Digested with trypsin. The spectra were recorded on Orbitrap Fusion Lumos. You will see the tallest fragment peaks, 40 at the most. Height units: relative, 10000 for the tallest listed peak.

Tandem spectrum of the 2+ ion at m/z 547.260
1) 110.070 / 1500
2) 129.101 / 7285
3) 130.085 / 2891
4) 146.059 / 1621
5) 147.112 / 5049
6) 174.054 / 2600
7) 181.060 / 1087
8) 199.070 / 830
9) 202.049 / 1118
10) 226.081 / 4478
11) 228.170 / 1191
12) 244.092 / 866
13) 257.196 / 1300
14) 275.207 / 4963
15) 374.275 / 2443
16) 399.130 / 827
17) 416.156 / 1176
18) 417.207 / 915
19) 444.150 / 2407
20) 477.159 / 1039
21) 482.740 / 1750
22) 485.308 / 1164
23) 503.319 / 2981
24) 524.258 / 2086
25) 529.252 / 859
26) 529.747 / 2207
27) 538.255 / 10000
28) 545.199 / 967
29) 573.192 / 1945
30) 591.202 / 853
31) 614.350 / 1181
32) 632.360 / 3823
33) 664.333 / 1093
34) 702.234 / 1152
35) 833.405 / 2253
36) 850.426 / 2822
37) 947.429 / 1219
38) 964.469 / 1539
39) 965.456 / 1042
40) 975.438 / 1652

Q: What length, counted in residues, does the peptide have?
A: 8 residues long.

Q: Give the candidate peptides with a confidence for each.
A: ENW(diox)EEVKK
Confidence: very likely, 90%
Not ruled out: none close

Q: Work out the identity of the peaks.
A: y1 147.112, y2 275.207, y3 374.275, y4 503.319, y5 632.360, y6 850.426, y7 964.469, y7++ 482.740, b2 244.092, b4 591.202, y1-H2O 129.101, y1-NH3 130.085, y2-H2O 257.196, y4-H2O 485.308, y5-H2O 614.350, y6-NH3 833.405, y6-NH3++ 417.207, b2-H2O 226.081, b3-H2O 444.150, b4-H2O 573.192, b5-H2O 702.234, precursor-H2O++ 538.255, VK internal 228.170, W(diox)EE internal 477.159

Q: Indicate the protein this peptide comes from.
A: Retinoid isomerohydrolase (RPE65, Q16518), residues 348 to 355.

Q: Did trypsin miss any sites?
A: Yes, 1; the enzyme did not cut after K7.

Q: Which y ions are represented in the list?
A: y1, y2, y3, y4, y5, y6 and y7.

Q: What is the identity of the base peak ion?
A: m/z 538.255: precursor-H2O++, the whole peptide after loss of water.